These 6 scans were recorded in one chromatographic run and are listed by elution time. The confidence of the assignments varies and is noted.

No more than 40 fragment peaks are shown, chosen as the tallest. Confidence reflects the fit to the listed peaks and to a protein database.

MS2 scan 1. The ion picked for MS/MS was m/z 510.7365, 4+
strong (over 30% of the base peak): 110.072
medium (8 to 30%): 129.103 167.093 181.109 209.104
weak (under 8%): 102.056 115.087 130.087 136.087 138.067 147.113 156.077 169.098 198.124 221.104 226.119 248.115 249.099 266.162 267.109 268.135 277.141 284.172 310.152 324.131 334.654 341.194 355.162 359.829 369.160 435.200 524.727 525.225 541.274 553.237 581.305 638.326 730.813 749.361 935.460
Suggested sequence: unidentified

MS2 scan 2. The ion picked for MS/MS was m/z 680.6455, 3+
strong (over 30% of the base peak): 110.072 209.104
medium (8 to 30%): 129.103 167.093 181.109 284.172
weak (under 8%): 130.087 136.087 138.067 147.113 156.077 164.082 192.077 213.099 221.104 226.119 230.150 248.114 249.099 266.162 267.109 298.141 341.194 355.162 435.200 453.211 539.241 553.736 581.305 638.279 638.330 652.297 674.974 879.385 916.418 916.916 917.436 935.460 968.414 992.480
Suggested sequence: HATK[+57.0215]DDNEHPQEPAEHK, probability 0.10; else HATKDDNE[+57.0215]HPQEPAEHK, probability 0.10; else HATKD[+57.0215]DNEHPQEPAEHK, probability 0.05; else HATKDD[+57.0215]NEHPQEPAEHK, probability 0.05; else something unlisted, probability 0.70
Annotated peaks (best match): 147.113 y1; 284.172 y2; 581.305 y5; 935.460 y8; 916.418 y15++; 209.104 b2; 968.414 b8; 129.103 y1-H2O; 130.087 y1-NH3; 266.162 y2-H2O; 181.109 a2; 674.974 precursor-NH3+++; 226.119 int PQ; 249.099 int EH-H2O; 267.109 int EH; 298.141 int EPA; 355.162 int PQE; 435.200 int PAEH; 652.297 int PQEPAE; 110.072 imm. H; 916.916 y15++ M+1

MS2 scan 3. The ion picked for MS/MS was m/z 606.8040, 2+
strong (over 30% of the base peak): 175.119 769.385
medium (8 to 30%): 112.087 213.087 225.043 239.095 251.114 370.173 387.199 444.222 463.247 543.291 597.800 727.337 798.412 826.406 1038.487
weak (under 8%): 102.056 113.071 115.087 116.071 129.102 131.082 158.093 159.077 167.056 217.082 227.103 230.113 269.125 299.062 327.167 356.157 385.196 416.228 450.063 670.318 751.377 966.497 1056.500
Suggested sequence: KGNSGPEGAPGNK, probability 0.30; else something unlisted, probability 0.70
Annotated peaks: 543.291 y6; 769.385 y8; 385.196 y8++; 826.406 y9; 387.199 b4; 444.222 b5; 670.318 b7; 727.337 b8; 129.102 y1-H2O; 751.377 y8-H2O; 370.173 b4-NH3; 416.228 a5; 597.800 precursor-H2O++; 269.125 int PGN; 356.157 int NSGP; 102.056 imm. E

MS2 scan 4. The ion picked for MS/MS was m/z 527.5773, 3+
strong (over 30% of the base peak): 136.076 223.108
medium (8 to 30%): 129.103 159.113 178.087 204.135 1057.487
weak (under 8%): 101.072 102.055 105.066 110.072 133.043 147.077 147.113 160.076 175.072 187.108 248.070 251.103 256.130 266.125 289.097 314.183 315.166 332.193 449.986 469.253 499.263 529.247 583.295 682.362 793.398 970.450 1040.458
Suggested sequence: SYSSVSC[+57.0215]QVNHQGK, probability 0.75; else something unlisted, probability 0.25
Annotated peaks: 147.113 y1; 204.135 y2; 332.193 y3; 469.253 y4; 583.295 y5; 682.362 y6; 970.450 y8; 1057.487 y9; 529.247 y9++; 251.103 b2; 129.103 y1-H2O; 187.108 y2-NH3; 314.183 y3-H2O; 315.166 y3-NH3; 793.398 y7-NH3; 1040.458 y9-NH3; 223.108 a2; 147.077 int SS-CO; 175.072 int SS; 248.070 int SC[+57.0215]; 266.125 int HQ; 289.097 int C[+57.0215]Q; 101.072 imm. Q; 110.072 imm. H; 133.043 imm. C(cam); 136.076 imm. Y

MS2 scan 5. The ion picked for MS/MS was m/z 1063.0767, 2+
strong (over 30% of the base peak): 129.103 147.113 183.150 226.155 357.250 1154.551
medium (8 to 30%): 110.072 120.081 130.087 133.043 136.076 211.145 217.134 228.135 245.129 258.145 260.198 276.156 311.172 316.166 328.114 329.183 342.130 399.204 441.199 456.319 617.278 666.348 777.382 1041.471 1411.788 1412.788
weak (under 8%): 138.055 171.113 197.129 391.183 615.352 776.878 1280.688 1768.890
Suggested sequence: INTC[+57.0215]PKPDDLPFATVVPLK, probability 0.99
Annotated peaks: 147.113 y1; 260.198 y2; 357.250 y3; 456.319 y4; 1411.788 y13; 228.135 b2; 329.183 b3; 1041.471 b9; 1154.551 b10; 1768.890 b16; 129.103 y1-H2O; 130.087 y1-NH3; 311.172 b3-H2O; 776.878 b14-H2O++; 183.150 int LP-CO; 197.129 int VP; 211.145 int LP; 217.134 int PF-CO; 226.155 int PK; 245.129 int PF; 316.166 int PFA; 328.114 int PDD; 441.199 int PDDL; 615.352 int PFATVV; 666.348 int PKPDDL; 120.081 imm. F; 133.043 imm. C(cam); 777.382 b14-H2O++ M+1; 1412.788 y13 M+1

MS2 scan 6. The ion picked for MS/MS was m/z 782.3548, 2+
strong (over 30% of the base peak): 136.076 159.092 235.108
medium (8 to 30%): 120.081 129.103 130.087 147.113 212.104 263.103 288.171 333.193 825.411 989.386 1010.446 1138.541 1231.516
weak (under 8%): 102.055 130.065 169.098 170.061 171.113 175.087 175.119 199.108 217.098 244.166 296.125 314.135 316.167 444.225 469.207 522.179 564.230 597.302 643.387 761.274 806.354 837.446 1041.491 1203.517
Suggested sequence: DFYPTDIDIEWK + a sodium ion in place of a proton (+21.982 Da) (site open), probability 0.90
Annotated peaks: 147.113 y1; 333.193 y2; 1041.491 y8; 1138.541 y9; 263.103 b2; 761.274 b6; 989.386 b8; 1231.516 b10; 129.103 y1-H2O; 130.087 y1-NH3; 316.167 y2-NH3; 444.225 y3-H2O; 235.108 a2; 1203.517 a10; 171.113 int PT-CO; 199.108 int PT; 564.230 int PTD[+21.9819]ID; 102.055 imm. E; 120.081 imm. F; 136.076 imm. Y; 159.092 imm. W

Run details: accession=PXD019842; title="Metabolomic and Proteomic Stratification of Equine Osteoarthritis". The origin of the sample is Equus caballus. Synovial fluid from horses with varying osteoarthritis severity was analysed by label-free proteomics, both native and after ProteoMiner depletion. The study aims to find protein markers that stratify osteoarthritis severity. Conditions of this sample: material: synovial fluid; extract: native (no depletion). Digestion enzyme: trypsin. Acquired on Q Exactive.